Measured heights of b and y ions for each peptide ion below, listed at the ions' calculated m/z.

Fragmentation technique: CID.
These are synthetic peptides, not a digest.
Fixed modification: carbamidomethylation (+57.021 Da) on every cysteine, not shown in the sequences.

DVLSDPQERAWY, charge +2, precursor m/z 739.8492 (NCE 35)
328.1867	4	b3
368.1605	6	y2
415.2187	3	b4
530.2457	4	b5
556.2725	9	b10++
576.2595	2	y9++
595.2987	3	y4
627.2985	2	b6
632.8015	15	y10++
649.3122	100	b11++
724.3413	2	y5
884.3996	3	b8
949.4526	14	y7
1040.5007	4	b9
1064.4796	6	y8
1111.5378	35	b10
1151.5116	7	y9
1297.6172	3	b11

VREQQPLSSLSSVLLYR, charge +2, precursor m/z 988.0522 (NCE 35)
338.1823	5	y2
385.2194	7	b3
451.2664	6	y3
469.7563	1	b8++
513.2780	11	b4
519.3031	1	y9++
562.8192	1	y10++
564.3504	8	y4
569.8144	2	b10++
613.3304	11	b11++
619.3611	1	y11++
641.3365	25	b5
656.8464	2	b12++
663.4188	5	y5
667.8876	2	y12++
706.3806	3	b13++
731.9169	3	y13++
738.3893	2	b6
750.4509	10	y6
762.9227	4	b14++
795.9461	2	y14++
819.4647	5	b15++
837.4828	16	y7
851.4734	13	b7
860.4674	3	y15++
900.9963	2	b16++
938.5054	10	b8
950.5670	12	y8
1025.5375	4	b9
1037.5990	18	y9
1124.6310	20	y10
1138.6215	7	b10
1225.6536	5	b11
1237.7151	6	y11
1312.6855	6	b12
1334.7678	100	y12
1411.7540	12	b13
1462.8264	10	y13
1524.8380	16	b14
1590.8850	7	y14
1637.9221	10	b15
1719.9276	11	y15
1800.9855	12	b16

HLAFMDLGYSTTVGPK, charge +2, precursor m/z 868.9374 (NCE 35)
251.1503	8	b2
301.1870	5	y3
322.1874	5	b3
400.2554	3	y4
469.2558	9	b4
501.3031	2	y5
524.7497	3	b9++
569.2930	2	y11++
600.2963	15	b5
602.3508	6	y6
618.7896	2	b11++
634.8132	1	y12++
689.3828	17	y7
715.3232	26	b6
718.8476	3	b13++
743.8660	8	y14++
747.3583	2	b14++
795.8847	5	b15++
800.4080	9	y15++
828.4073	35	b7
852.4462	20	y8
885.4287	8	b8
909.4677	59	y9
1022.5517	38	y10
1048.4921	14	b9
1135.5240	6	b10
1137.5786	35	y11
1236.5718	2	b11
1268.6191	34	y12
1337.6195	2	b12
1415.6875	42	y13
1436.6879	8	b13
1486.7246	100	y14
1493.7094	5	b14
1590.7621	2	b15
1599.8087	5	y15

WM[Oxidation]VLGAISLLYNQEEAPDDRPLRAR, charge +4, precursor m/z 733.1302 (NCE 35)
306.7007	2	y5++
334.1220	8	b2
384.7512	11	y6++
433.1904	6	b3
442.2647	11	y7++
515.3412	1	y4
518.2657	2	y13+++
546.2745	2	b4
548.3045	5	y9++
556.2800	4	y14+++
583.8231	10	y10++
603.2960	3	b5
610.6345	12	y15+++
612.3940	3	y5
648.3444	9	y11++
674.3331	5	b6
686.0239	7	y17+++
712.8657	43	y12++
715.0345	26	y18+++
752.7292	5	y19+++
768.4951	8	y6
776.8950	13	y13++
787.4171	4	b7
795.4154	38	y21+++
833.1101	43	y22+++
833.9164	55	y14++
866.1329	100	y23+++
874.4492	4	b8
883.5220	3	y7
895.4549	3	b23+++
915.4481	57	y15++
919.1339	3	b24+++
971.9901	13	y16++
987.5332	7	b9
1028.5321	2	y17++
1072.0482	9	y18++
1100.6173	2	b10
1128.5902	1	y19++
1192.6195	3	y21++
1263.6805	1	b11

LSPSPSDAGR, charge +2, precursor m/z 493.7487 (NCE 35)
201.1234	2	b2
301.6483	2	y6++
385.2082	4	b4
393.6907	100	y8++
437.2067	3	y9++
602.2892	5	y6
786.3741	7	y8

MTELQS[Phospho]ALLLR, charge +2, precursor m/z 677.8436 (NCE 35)
233.0954	7	b2
288.2030	28	y2
362.1380	17	b3
401.2871	100	y3
475.2221	21	b4
497.2783	7	y8++
514.3712	38	y4
561.7996	17	y9++
585.4083	38	y5
603.2807	21	b5
612.3234	34	y10++
752.4066	38	y6
841.3162	3	b7
880.4652	17	y7
954.4002	17	b8
993.5493	24	y8
1067.4843	52	b9
1122.5918	10	y9
1180.5684	14	b10
1223.6395	3	y10

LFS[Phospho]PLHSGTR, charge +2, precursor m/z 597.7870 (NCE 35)
175.1190	4	y1
261.1598	9	b2
276.1666	2	y2
279.1432	17	y5++
333.1881	7	y3
335.6852	3	y6++
384.2116	41	y7++
420.2201	32	y4
428.1581	31	b3
431.6966	2	b7++
460.2073	3	b8++
467.7108	52	y8++
510.7311	4	b9++
525.2109	4	b4
541.2449	23	y9++
557.2791	46	y5
638.2949	4	b5
670.3631	3	y6
767.4158	100	y7
775.3539	15	b6
862.3859	2	b7
919.4073	2	b8
934.4142	10	y8
1020.4550	4	b9

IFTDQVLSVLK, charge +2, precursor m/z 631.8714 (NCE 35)
260.1969	7	y2
261.1598	18	b2
359.2653	4	y3
362.2074	6	b3
393.7578	2	y7++
446.2973	35	y4
451.2713	2	y8++
477.2344	5	b4
501.7951	4	y9++
559.3813	19	y5
575.3293	17	y10++
605.2930	9	b5
658.4498	13	y6
704.3614	9	b6
786.5084	14	y7
817.4454	20	b7
901.5353	18	y8
904.4775	4	b8
1002.5830	100	y9
1003.5459	47	b9
1116.6299	11	b10
1149.6514	6	y10

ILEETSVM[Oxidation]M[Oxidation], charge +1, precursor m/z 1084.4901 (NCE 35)
313.0887	27	y2
356.2180	7	b3
412.1570	34	y3
485.2606	9	b4
499.1891	52	y4
586.3083	14	b5
600.2368	57	y5
673.3403	25	b6
729.2794	27	y6
772.4087	100	b7
858.3220	41	y7
919.4441	95	b8
971.4060	5	y8

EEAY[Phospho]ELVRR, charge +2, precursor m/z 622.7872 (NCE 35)
175.1190	5	y1
259.0925	3	b2
272.1899	7	y4++
330.1296	2	b3
331.2201	24	y2
336.7112	7	y5++
430.2885	20	y3
458.2260	13	y6++
493.7446	100	y7++
535.7313	5	b8++
543.3726	22	y4
558.2659	24	y8++
573.1592	7	b4
672.4152	9	y5
702.2018	5	b5
815.2859	7	b6
914.3543	7	b7
915.4448	11	y6
986.4819	16	y7
1070.4554	24	b8
1115.5245	2	y8

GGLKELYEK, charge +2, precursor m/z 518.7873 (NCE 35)
147.1128	6	y1
228.1343	6	b3
243.1396	5	b5++
276.1554	22	y2
276.6550	8	y4++
299.6816	20	b6++
341.1763	4	y5++
356.2292	12	b4
381.2133	3	b7++
405.2238	37	y6++
439.2187	42	y3
445.7346	18	b8++
461.7658	53	y7++
485.2718	29	b5
490.2766	71	y8++
552.3028	45	y4
598.3559	38	b6
681.3454	100	y5
761.4192	52	b7
809.4404	56	y6
890.4618	97	b8
922.5244	3	y7

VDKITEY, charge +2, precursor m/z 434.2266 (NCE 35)
182.0812	74	y1
215.1026	22	b2
311.1237	8	y2
343.1976	14	b3
412.1714	16	y3
456.2816	12	b4
525.2555	7	y4
557.3293	19	b5
653.3505	57	y5
686.3719	100	b6
768.3774	38	y6

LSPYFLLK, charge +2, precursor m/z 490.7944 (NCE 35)
201.1234	14	b2
390.7364	100	y6++
434.2524	2	y7++
780.4655	43	y6